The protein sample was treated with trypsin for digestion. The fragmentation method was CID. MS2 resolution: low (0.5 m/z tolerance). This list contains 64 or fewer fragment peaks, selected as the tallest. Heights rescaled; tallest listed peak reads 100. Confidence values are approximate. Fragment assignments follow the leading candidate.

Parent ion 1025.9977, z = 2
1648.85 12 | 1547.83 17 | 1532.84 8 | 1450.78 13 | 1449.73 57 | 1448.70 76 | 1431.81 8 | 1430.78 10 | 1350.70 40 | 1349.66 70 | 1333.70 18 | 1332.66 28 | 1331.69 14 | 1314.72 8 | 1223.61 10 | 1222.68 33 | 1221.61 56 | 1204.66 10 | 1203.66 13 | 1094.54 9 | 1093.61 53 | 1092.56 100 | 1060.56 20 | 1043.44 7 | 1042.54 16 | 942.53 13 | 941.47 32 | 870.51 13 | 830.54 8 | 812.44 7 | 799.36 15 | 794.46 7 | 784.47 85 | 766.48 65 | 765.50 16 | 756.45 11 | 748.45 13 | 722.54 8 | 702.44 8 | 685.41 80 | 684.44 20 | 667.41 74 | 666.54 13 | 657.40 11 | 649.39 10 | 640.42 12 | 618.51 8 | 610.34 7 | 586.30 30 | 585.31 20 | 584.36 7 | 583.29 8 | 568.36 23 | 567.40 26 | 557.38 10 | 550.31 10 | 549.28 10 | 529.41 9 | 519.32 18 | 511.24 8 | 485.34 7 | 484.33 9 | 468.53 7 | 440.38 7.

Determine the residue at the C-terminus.
The residue is lysine (K).

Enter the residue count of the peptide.
It has 19 residues.

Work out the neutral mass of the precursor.
Subtract 1.00728 from the m/z and multiply the result by 2: 2049.981 Da.

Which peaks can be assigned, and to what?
{"y5": 519.32, "y7": 765.50, "y10": 1092.56, "y11": 1221.61, "y12": 1349.66, "y13": 1448.70, "y14": 1547.83, "y15": 1648.85, "b7": 702.44, "b8": 830.54, "b10": 1060.56, "b14": 1532.84, "y7-NH3": 748.45, "y11-H2O": 1203.66, "y12-H2O": 1331.69, "y12-NH3": 1332.66, "y12-H2O++": 666.54, "y13-H2O": 1430.78, "b6-H2O": 585.31, "b6-NH3": 586.30, "b7-H2O": 684.44, "b8-H2O": 812.44, "b9-H2O": 941.47, "b10-H2O": 1042.54, "y10 M+1": 1093.61, "y11-H2O M+1": 1204.66, "y11 M+1": 1222.68, "y12-NH3 M+1": 1333.70, "y12 M+1": 1350.70, "y13-H2O M+1": 1431.81, "y13 M+1": 1449.73}

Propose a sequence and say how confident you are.
TETATVVQETPEFVDEGAK, probability 99%

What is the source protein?
Uncharacterized protein (Bd0214, Q6MR82, Bdellovibrio bacteriovorus), residues 121 to 139.

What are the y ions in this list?
y5, y7, y10, y11, y12, y13, y14 and y15.

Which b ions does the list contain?
b7, b8, b10 and b14.

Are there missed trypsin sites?
No.